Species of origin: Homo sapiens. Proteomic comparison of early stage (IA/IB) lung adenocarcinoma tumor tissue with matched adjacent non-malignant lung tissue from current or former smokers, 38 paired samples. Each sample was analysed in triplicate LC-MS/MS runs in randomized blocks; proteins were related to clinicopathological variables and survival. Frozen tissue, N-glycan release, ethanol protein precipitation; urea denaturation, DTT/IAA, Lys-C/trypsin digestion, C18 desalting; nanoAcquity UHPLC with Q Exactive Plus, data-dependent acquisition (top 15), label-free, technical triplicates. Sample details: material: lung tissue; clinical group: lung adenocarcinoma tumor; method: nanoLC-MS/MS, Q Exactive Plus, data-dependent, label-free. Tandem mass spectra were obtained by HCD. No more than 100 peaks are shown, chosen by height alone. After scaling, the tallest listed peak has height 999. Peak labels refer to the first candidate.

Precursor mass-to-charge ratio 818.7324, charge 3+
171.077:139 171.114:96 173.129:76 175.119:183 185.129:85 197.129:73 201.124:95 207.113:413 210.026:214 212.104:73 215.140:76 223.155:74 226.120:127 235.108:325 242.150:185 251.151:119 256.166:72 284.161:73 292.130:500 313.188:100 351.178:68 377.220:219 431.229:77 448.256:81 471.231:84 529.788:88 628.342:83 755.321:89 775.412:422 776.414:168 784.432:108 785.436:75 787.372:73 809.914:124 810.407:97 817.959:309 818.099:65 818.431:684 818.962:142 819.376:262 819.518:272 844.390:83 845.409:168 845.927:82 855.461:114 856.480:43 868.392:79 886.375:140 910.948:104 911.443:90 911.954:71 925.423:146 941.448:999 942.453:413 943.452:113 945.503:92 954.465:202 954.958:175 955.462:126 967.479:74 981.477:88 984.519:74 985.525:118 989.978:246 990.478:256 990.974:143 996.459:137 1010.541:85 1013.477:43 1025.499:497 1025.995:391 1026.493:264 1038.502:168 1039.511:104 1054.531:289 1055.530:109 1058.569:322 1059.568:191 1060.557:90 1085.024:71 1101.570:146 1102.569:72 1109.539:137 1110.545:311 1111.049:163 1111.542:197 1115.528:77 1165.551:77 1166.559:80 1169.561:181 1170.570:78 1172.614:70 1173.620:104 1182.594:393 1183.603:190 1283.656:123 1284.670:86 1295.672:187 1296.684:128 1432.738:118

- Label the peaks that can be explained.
  175.119 y1+ +R, 787.372 y7+, 844.390 y8+ +G, 941.448 y9+ +P, 471.231 y9++, 1054.531 y10+ +L, 1182.594 y11+ +Q, 1295.672 y12+ +I, 1432.738 y13+ +H, 809.914 y15++ +GE, 845.409 y16++ +A, 910.948 y17++ +M, 954.465 y18++ +S, 989.978 y19++ +A, 1025.499 y20++ +A, 1110.545 y22++ +GL, 235.108 b2+ +YA, 292.130 b3+ +G, 1165.551 y11-NH3+, 981.477 y19-NH3++, 207.113 a2+, 171.114 internal GL, 185.129 internal LA, 212.104 internal PGG, 223.155 internal HI-CO, 242.150 internal IQ, 251.151 internal HI, 256.166 internal LAA, 313.188 internal AGLA, 911.443 y17++ 13C, 942.453 y9+ 13C, 943.452 y9+ 13C2, 990.478 y19++ 13C, 990.974 y19++ 13C2, 1025.995 y20++ 13C, 1026.493 y20++ 13C2, 1055.530 y10+ 13C, 1111.049 y22++ 13C, 1111.542 y22++ 13C2, 1166.559 y11-NH3+ 13C, 1183.603 y11+ 13C, 1296.684 y12+ 13C

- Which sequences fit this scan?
  1. YAGLAASMAGEHIQLPGGSFGYTR | 99%

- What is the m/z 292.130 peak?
  Ion b3+ is the peak at m/z 292.130: the first 3 residues (YAG), charge 1+.

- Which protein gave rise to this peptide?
  4-trimethylaminobutyraldehyde dehydrogenase (ALDH9A1, P49189), residues 120 to 143.

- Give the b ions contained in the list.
  b2 and b3.

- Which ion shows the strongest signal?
  m/z 941.448 is y9+: the last 9 residues (PGGSFGYTR), charge 1+.